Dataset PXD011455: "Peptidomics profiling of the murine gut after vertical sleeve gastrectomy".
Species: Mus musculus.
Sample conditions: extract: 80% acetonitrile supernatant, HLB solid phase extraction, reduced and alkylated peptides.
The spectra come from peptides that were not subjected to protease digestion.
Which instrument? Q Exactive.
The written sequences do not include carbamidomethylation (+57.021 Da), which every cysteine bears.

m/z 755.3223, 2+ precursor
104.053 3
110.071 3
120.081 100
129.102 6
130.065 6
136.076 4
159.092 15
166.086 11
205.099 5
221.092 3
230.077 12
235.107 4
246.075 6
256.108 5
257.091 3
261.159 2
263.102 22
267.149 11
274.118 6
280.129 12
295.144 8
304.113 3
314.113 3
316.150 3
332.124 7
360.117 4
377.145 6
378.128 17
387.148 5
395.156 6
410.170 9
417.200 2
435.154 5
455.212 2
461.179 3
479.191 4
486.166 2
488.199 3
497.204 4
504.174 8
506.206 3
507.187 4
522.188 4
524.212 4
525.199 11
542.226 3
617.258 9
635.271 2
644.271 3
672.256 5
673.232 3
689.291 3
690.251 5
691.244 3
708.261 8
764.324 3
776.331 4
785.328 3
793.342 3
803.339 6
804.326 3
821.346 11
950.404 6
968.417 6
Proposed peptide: WSMTSDIFFDNF (firm)
Mods: none; Formula: C71H92N14O21S; Theoretical neutral mass: 1508.6282 Da; Error: +1.2 ppm; Explained intensity: 72%; Protein match: Calnexin (Canx, P35564); Observed mass: 1508.630 Da
Marked peaks: F immonium at 120.081 | y2-NH3 at 263.102 | y3-NH3 at 378.128 | W immonium at 159.092 | y2 at 280.129 | internal-DN at 230.077 | y4-NH3 at 525.199 | y1 at 166.086 | internal-FF-CO at 267.149 | b7 at 821.346 | internal-FFD at 410.170 | b6 at 708.261 | internal-FF at 295.144 | b7-H2O at 803.339 | y3-H2O at 377.145 | b8 at 968.417 | b8-H2O at 950.404 | b2 at 274.118 | y3 at 395.156 | b2-H2O at 256.108 | internal-MTSD at 435.154 | b6-H2O at 690.251 | b3-H2O at 387.148 | y4-H2O at 524.212 | y4 at 542.226 | b4 at 506.206 | internal-TSD at 304.113 | M immonium at 104.053 | y5 at 689.291 | internal-SDI at 316.150 | b4-H2O at 488.199 | internal-IF at 261.159 | internal-TSDI at 417.200